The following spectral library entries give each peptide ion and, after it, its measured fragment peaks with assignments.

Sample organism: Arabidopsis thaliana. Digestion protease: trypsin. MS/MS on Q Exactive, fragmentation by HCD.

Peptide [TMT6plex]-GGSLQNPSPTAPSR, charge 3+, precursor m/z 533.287
110.070	4	?
157.096	11	internal PS-CO
167.080	3	internal PS-H2O
173.447	8	?
173.466	3	?
175.118	11	y1
185.091	9	internal PS
212.101	5	internal NP
215.632	4	?
226.080	5	?
230.169	11	intact tag
248.180	15	?
252.131	3	?
258.669	4	?
265.080	4	?
270.143	4	internal PTA
272.666	5	?
314.674	14	y6++
336.696	4	?
342.175	11	y3-NH3
344.211	4	b2
359.203	12	y3
403.249	5	a3
406.717	3	y8++
413.225	5	?
430.239	11	y4
431.244	44	b3
439.920	26	?
440.585	3	?
446.710	4	?
516.333	16	a4
519.353	11	?
528.013	9	?
531.288	14	y5
543.327	3	?
544.328	48	b4
561.355	12	?
572.906	3	?
584.314	3	y11++
610.328	7	y6-H2O
611.315	6	y6-NH3
628.340	100	y6
628.655	4	?
644.392	9	a5
656.945	3	?
658.341	3	?
672.388	53	b5
689.417	7	?
699.960	4	?
715.375	15	y7
721.430	8	?
721.917	9	?
723.429	7	?
725.351	5	?
741.409	5	?
742.403	5	?
758.429	9	?
769.406	8	b6-NH3
786.430	48	b6
794.409	6	y8-H2O
795.395	4	y8-NH3
812.426	38	y8
881.439	3	?
926.476	8	y9
Probability correct: 99%

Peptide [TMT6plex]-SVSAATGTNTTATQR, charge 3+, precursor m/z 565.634
159.076	7	?
173.450	22	?
175.119	26	y1
216.097	7	?
230.170	42	intact tag
248.180	15	?
273.213	10	?
286.150	7	y2-NH3
301.207	30	?
317.201	7	b1
344.250	13	?
364.709	8	?
372.244	57	?
376.275	15	?
379.227	10	?
380.724	7	?
393.222	13	?
404.224	14	y3
416.270	10	b2
430.248	7	?
455.232	9	?
464.240	80	?
475.259	34	y4
477.322	13	?
485.292	12	b3-H2O
503.302	31	b3
531.294	28	?
534.292	11	?
546.343	12	a4
549.802	8	?
552.266	12	?
556.327	11	b4-H2O
557.332	12	?
574.339	87	b4
576.310	49	y5
579.298	19	?
598.329	30	?
617.382	8	a5
645.376	67	b5
663.388	8	?
677.355	31	y6
746.423	24	b6
756.397	7	?
759.428	7	?
760.438	100	?
773.388	9	y7-H2O
774.391	14	?
775.381	7	?
791.398	32	y7
803.447	22	b7
831.477	32	?
886.484	7	b8-H2O
892.452	8	y8
902.507	21	?
904.509	7	?
910.447	12	?
927.474	28	?
931.464	13	y9-H2O
932.458	15	?
949.474	15	y9
973.564	32	?
974.554	52	?
977.565	27	?
1050.527	7	?
Probability correct: 99%